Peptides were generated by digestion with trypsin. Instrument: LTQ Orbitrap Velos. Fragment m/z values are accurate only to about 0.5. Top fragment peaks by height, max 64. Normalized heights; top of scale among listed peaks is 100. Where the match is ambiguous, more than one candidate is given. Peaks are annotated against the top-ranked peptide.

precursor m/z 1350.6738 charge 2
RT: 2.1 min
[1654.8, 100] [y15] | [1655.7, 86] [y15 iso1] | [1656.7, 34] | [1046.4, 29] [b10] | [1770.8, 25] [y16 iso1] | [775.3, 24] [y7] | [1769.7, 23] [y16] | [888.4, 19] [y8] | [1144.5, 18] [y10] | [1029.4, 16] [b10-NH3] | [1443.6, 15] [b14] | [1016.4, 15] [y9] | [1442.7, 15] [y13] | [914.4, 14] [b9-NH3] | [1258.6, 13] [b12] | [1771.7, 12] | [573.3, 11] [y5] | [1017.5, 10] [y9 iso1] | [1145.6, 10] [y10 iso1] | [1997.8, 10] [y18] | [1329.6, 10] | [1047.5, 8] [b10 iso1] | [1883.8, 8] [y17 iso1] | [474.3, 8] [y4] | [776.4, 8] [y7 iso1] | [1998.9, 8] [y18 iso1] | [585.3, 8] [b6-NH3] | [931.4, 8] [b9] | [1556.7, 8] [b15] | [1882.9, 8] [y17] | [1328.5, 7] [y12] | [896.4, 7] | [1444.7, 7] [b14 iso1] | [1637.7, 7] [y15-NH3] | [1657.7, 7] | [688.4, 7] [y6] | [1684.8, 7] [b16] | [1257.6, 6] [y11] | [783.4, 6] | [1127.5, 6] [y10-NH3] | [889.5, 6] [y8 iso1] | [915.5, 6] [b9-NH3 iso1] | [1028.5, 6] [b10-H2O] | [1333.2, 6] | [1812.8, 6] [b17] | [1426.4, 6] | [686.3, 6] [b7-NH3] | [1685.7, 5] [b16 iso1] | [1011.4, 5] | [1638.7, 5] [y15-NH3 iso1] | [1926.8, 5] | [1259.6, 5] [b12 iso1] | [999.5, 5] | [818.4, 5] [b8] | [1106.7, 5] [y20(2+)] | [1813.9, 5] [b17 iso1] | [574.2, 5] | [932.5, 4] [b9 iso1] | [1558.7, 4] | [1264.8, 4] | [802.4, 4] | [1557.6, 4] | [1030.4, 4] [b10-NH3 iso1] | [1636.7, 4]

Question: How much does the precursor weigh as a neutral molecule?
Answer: M = (m/z − 1.00728) × 2 = 2699.333 Da.

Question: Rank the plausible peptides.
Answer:
1) GNLGFLTDLDPDNALQQLSDVLEGR	very strong, 99%

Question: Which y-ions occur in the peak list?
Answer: y4, y5, y6, y7, y8, y9, y10, y11, y12, y13, y15, y16, y17, y18 and y20.

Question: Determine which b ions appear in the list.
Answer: b8, b9, b10, b12, b14, b15, b16 and b17.